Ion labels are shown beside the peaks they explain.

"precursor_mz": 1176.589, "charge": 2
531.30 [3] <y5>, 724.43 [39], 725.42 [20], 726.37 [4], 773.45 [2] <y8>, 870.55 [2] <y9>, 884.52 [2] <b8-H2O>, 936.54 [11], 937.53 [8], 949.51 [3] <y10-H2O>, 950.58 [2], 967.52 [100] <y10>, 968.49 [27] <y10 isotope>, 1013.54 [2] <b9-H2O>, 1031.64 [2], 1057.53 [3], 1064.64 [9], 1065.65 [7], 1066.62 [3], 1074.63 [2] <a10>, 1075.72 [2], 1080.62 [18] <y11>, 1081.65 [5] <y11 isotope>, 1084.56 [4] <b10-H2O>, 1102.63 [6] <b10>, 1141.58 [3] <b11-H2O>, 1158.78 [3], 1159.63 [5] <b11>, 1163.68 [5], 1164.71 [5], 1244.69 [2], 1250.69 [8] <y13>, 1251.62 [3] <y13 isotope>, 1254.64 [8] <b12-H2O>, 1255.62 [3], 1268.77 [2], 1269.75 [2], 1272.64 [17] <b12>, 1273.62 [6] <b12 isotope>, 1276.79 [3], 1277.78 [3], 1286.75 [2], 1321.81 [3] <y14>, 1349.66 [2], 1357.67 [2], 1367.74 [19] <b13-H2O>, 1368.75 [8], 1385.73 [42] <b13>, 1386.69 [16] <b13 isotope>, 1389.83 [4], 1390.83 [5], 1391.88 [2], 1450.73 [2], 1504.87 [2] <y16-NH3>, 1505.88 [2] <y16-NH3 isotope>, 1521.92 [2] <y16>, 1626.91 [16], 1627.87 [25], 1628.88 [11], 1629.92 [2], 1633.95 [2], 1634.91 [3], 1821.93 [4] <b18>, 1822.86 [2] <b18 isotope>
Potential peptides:
  SWVEETVAEAGIIPPGNAPGETK [90%]
Modifications: none
Formula: C104H162N26O36
Calculated monoisotopic mass: 2351.1645 Da
Share of listed intensity explained: 59%
Backbone bonds with an ion: 9 of 22
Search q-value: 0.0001

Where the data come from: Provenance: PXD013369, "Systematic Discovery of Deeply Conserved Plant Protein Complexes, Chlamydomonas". Sample species: Chlamydomonas reinhardtii. Recorded for this sample: run type: fraction series; material: whole cells; fraction: 50. Proteins were subjected to digestion with trypsin. Peptide fragmentation: CID. Expect fragment mass errors of up to 0.5 m/z.